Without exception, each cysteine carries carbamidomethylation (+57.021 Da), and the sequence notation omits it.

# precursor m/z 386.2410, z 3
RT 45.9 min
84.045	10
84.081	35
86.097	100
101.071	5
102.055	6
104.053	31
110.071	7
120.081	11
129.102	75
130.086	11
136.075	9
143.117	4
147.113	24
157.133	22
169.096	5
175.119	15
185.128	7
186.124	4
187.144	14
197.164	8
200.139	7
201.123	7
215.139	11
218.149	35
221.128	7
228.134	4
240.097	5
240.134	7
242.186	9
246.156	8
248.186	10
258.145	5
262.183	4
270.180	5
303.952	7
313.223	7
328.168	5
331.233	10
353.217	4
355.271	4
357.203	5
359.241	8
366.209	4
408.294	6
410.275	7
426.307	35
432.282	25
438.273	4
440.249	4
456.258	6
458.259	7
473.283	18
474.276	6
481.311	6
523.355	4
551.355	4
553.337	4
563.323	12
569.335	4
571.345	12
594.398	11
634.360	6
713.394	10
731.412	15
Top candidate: ALKIPAMTIAK (0.99)
PTMs: none; Chemical formula: C53H97N13O13S; Explained intensity: 71%; Bond coverage: 9 of 10; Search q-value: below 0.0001; Source protein: 60 kDa heat shock protein, mitochondrial (Hspd1, P63038); Location: 471-481; Residues the ladder does not order: A1-L2
Peak identities:
84.081,imm. K-NH3
86.097,imm. L/I
104.053,imm. M
129.102,y1-H2O
130.086,y1-NH3
147.113,y1
157.133,a2
169.096,int. PA
185.128,b2
187.144,int. TI-CO
200.139,y2-H2O
201.123,y2-NH3
215.139,int. TI
218.149,y2
242.186,int. LK
262.183,b5(2+)
313.223,b3
331.233,y3
355.271,int. LKI
357.203,y7-H2O(2+)
366.209,y7(2+)
408.294,b4-H2O
410.275,int. KIPA
426.307,b4
432.282,y4
523.355,b5
563.323,y5
594.398,b6
634.360,y6
713.394,y7-H2O
731.412,y7

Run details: This sample is of Mus musculus origin. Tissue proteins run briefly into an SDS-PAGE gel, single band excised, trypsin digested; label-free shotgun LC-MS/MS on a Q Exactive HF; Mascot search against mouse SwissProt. enzyme=trypsin. Data were collected with HCD fragmentation on Q Exactive HF.